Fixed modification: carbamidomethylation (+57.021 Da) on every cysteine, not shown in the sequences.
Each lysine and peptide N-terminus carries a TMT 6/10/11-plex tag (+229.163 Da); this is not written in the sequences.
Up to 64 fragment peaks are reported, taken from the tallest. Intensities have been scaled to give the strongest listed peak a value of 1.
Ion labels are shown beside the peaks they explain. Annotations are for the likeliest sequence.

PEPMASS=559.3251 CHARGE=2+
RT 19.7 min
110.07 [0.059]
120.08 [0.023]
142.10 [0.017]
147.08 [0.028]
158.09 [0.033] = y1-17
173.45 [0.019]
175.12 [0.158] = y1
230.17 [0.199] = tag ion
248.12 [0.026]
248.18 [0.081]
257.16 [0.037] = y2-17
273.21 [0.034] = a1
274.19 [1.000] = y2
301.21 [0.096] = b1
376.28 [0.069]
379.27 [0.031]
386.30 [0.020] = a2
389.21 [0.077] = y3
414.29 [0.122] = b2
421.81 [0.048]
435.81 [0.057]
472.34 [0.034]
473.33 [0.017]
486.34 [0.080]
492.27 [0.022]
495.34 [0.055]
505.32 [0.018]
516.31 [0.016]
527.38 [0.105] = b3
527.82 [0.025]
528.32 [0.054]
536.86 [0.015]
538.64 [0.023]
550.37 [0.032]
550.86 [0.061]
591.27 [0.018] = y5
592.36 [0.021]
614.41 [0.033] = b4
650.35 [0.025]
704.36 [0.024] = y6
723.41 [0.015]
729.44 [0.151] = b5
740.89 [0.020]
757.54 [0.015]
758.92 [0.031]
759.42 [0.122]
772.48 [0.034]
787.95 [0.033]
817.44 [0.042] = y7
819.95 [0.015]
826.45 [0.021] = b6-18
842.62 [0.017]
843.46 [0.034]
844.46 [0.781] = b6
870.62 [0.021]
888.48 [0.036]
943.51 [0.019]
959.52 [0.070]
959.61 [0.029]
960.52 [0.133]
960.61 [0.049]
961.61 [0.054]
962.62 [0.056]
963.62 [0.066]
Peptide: ALISDDVR (99%)
Chemical formula: C45[13C]4H85N12[15N]O16
Monoisotopic mass: 1116.6342 Da
Mass error: +1.3 ppm
Bonds covered: 7 of 7
Organism: Homo sapiens
Measured neutral mass: 1116.636 Da

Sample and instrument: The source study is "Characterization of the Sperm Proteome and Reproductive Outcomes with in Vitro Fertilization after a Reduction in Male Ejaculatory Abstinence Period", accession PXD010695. The sample was taken from Homo sapiens. Conditions of this sample: material: sperm from semen; clinical group: normal. Protein digestion was performed with trypsin. MS2 spectra: HCD, acquired on Orbitrap Fusion.